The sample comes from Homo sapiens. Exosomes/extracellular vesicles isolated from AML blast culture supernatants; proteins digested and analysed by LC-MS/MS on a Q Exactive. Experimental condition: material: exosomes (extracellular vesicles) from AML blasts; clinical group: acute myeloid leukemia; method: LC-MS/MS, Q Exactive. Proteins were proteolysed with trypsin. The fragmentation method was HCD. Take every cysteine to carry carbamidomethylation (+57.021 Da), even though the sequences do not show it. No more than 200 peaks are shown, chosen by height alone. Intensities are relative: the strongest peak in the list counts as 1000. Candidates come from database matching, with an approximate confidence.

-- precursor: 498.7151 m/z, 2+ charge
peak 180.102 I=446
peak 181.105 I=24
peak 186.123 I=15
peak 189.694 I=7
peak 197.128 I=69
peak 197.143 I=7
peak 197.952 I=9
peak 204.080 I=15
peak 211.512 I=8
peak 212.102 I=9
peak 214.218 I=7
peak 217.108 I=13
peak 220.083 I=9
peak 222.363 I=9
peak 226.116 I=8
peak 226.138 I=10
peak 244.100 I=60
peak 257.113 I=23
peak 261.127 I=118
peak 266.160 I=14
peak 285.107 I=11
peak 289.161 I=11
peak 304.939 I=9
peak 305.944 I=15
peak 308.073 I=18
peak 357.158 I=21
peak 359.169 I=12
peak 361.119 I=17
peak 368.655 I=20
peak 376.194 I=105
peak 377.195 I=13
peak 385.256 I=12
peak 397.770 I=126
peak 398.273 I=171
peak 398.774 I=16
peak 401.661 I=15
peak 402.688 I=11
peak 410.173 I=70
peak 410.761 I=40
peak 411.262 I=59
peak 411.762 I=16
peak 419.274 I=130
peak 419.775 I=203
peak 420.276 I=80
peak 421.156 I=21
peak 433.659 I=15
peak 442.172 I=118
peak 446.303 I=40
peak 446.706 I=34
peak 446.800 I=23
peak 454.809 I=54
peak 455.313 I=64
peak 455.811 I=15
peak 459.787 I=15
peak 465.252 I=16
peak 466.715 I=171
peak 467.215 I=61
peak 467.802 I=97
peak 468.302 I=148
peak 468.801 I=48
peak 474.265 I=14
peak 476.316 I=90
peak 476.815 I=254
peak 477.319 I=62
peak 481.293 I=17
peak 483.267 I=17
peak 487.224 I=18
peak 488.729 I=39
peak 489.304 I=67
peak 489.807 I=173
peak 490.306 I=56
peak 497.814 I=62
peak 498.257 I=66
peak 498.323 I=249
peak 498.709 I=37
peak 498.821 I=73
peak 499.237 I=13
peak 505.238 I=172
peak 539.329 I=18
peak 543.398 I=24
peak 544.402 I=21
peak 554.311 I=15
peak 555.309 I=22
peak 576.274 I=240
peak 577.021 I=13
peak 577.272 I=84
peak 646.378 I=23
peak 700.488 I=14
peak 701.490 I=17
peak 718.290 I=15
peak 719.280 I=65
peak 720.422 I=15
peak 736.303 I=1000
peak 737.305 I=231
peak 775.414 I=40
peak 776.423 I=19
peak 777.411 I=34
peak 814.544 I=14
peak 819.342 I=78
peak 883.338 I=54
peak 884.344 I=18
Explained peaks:
289.161	y2 +NR
376.194	y3 +S
505.238	y4 +E
576.274	y5 +A
736.303	y6 +C
368.655	y6^2
883.338	y7 +M[Oxidation]
442.172	y7^2
261.127	b2 +LM[Oxidation]
421.156	b3 +C
359.169	y3-17
487.224	y4-18
718.290	y6-18
719.280	y6-17
819.342	y7-64
410.173	y7-64^2
433.659	y7-17^2
197.128	b2-64
357.158	b3-64
466.715	parent-64^2
361.119	int(CAE)
377.195	y3 M+1
467.215	parent-64^2 M+1
577.272	y5 M+1
737.305	y6 M+1
884.344	y7 M+1
Matches: {"LM[Oxidation]CAESNR": 0.99}
Elemental formula: C37H65N13O15S2
Error: -0.8 ppm
Explained intensity: 43%
Cleavages seen: 6 of 7
From protein: Complement factor D (CFD, P00746)
Taxon: Homo sapiens